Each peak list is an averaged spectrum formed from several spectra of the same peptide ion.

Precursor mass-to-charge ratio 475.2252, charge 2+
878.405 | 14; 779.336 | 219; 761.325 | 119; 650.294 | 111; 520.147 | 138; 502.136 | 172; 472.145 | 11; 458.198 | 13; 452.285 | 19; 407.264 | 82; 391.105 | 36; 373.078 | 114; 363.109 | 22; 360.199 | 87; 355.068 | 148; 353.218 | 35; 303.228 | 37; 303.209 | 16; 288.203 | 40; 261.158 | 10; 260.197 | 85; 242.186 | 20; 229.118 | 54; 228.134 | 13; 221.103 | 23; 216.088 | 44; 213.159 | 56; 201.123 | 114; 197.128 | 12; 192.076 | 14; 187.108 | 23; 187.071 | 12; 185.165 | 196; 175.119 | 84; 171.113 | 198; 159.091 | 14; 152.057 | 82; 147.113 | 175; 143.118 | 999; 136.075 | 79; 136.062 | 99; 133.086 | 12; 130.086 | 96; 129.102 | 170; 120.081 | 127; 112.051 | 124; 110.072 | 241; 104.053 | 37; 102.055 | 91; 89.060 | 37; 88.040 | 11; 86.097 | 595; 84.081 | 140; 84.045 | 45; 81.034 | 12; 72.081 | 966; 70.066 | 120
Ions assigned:
  147.113 y1 +K
  260.197 y2 +L
  407.264 y3 +F
  650.294 y4 +Y(+79.97)
  779.336 y5 +E
  878.405 y6 +V
  171.113 b2 +AV
  129.102 y1-H2O
  130.086 y1-NH3
  242.186 y2-H2O
  761.325 y5-H2O
  143.118 a2
  201.123 int(VE-CO)
  229.118 int(VE)
  261.158 int(FL)
  355.068 int(EY(+79.97)-H2O)
  363.109 int(Y(+79.97)F-CO)
  373.078 int(EY(+79.97))
  391.105 int(Y(+79.97)F)
  472.145 int(VEY(+79.97))
  502.136 int(EY(+79.97)F-H2O)
  520.147 int(EY(+79.97)F)
  72.081 imm V
  84.045 imm E-H2O
  84.081 imm K-NH3
  86.097 imm L/I
  102.055 imm E
  120.081 imm F
  136.075 imm Y
First choice: AVEY(+79.97)FLK
Confidence in the match: near certain
Alternatives: none close
Modifications: phosphorylation on Y4
Elemental formula: C43H65N8O14P
Monoisotopic mass: 948.4358 Da
Bonds covered: 6 of 6
Species: Escherichia coli
Order not shown by the fragments: none

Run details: The origin of the sample is Escherichia coli. Fragmentation | HCD.